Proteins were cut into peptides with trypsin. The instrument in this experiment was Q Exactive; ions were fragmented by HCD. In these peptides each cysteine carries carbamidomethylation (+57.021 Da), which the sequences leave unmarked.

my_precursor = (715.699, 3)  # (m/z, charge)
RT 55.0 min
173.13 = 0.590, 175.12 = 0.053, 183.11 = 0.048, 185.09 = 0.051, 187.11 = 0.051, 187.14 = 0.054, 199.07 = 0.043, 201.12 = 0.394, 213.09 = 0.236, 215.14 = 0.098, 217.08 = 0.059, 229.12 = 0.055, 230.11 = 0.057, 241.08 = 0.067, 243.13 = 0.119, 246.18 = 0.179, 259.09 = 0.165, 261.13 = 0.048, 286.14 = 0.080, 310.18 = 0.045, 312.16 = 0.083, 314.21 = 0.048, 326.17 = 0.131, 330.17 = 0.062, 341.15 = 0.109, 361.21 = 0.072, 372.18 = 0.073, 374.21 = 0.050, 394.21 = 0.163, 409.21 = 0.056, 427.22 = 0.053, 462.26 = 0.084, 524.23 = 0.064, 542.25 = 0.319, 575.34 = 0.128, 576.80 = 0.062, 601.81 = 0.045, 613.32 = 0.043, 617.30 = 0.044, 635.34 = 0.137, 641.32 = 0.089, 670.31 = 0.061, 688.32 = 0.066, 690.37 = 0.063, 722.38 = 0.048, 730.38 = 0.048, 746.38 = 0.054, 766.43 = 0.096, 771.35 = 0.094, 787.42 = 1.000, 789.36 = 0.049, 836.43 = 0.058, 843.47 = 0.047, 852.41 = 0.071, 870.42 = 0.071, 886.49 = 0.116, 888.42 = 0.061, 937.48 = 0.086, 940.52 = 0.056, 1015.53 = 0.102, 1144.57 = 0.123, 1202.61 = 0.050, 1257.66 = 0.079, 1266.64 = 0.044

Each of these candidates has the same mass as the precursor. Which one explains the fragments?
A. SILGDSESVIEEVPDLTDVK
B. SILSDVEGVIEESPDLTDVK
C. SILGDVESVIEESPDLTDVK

The answer is SILGDSESVIEEVPDLTDVK, option A. Matched fragment ions of the b and y series: 15 for A, 9 for B and 9 for C.

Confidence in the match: secure, 99%
Annotation:
ion	m/z
a2	173.13
b2-H2O	183.11
int PD-CO	185.09
int SV	187.11
int LT-CO	187.14
int SE-H2O	199.07
b2	201.12
int PD	213.09
int LT	215.14
int SE	217.08
int EV	229.12
int EE-H2O	241.08
int IE	243.13
y2	246.18
int EE	259.09
int LGD	286.14
int VPD	312.16
b3	314.21
int EVP	326.17
int DLT	330.17
y3	361.21
int IEE	372.18
y7^2+	394.21
int PDLT	427.22
y4	462.26
int PDLTD	542.25
y5	575.34
int PDLTDV	641.32
y6	690.37
y13^2+	722.38
b8-H2O	771.35
y7	787.42
b8	789.36
b9-H2O	870.42
y8	886.49
y9	1015.53
y10	1144.57
y11	1257.66